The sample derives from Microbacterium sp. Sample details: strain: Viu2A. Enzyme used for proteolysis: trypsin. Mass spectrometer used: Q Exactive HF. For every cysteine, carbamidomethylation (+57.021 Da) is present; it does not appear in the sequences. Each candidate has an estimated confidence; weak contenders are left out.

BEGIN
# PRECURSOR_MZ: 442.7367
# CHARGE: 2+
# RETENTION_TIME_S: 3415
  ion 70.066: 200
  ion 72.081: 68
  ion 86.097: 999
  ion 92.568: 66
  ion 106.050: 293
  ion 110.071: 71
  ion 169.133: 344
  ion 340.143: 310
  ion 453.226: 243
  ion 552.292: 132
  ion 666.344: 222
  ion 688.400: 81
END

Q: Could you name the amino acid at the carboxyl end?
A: S = serine.

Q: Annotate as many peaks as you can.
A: 106.050 = y1 +S; 340.143 = b3 +AMH; 453.226 = b4 +L; 552.292 = b5 +V; 666.344 = b6 +N; 72.081 = imm V; 86.097 = imm L/I; 110.071 = imm H

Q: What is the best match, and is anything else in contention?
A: AMHLVNIS, very strong